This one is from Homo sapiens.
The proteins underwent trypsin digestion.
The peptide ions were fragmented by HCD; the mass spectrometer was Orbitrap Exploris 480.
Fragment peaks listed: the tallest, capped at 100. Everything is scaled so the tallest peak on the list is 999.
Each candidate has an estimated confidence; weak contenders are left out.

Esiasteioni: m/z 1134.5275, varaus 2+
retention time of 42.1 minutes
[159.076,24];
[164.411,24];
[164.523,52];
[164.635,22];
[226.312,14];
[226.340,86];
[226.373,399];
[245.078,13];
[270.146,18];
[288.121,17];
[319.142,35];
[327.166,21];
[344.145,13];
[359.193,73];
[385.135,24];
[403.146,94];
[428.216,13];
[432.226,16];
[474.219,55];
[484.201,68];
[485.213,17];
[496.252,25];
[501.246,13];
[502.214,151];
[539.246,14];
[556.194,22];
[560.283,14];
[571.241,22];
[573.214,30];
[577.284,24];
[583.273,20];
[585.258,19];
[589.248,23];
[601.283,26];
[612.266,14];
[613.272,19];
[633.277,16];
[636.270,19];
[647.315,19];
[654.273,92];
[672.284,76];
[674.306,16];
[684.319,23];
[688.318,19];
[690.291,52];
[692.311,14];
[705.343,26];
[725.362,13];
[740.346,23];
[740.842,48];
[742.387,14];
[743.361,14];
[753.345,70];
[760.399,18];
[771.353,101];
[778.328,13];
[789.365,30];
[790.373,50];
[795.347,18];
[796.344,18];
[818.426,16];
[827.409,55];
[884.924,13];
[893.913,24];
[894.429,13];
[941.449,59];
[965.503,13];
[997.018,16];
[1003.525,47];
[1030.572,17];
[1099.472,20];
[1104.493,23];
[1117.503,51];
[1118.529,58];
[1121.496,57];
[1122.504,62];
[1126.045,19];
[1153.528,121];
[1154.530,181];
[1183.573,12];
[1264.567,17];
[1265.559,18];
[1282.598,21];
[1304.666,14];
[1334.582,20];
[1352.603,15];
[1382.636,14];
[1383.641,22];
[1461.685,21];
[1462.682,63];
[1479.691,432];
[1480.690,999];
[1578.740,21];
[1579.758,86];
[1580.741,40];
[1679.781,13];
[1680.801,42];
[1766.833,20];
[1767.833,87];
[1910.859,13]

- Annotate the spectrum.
  359.193 = y3 +PDK, 496.252 = y4 +H, 827.409 = y7 +PFS, 941.449 = y8 +N, 1153.528 = y10 +PD, 1382.636 = y12 +TQ, 1479.691 = y13 +P, 740.346 = y13^2, 1578.740 = y14 +V, 1766.833 = y16 +ST, 159.076 = b2 +SA, 288.121 = b3 +E, 403.146 = b4 +D, 502.214 = b5 +V, 589.248 = b6 +S, 690.291 = b7 +T, 789.365 = b8 +V, 1264.567 = y11-NH3, 1461.685 = y13-H2O, 385.135 = b4-H2O, 484.201 = b5-H2O, 571.241 = b6-H2O, 672.284 = b7-H2O, 771.353 = b8-H2O, 474.219 = a5, 327.166 = internal PTQ, 344.145 = internal EDV, 539.246 = internal PTQPD, 1265.559 = y11-NH3 M+1, 1383.641 = y12 M+1

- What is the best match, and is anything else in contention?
  SAEDVSTVPTQPDNPFSHPDK
ID confidence: 99%
Other possibilities: none in contention

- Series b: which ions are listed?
  b2, b3, b4, b5, b6, b7 and b8.

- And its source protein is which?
  Synaptotagmin-like protein 2 (SYTL2, Q9HCH5), residues 535 to 555.

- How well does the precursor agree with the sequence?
  We calculate m/z 1134.5244, so the error is +2.7 ppm.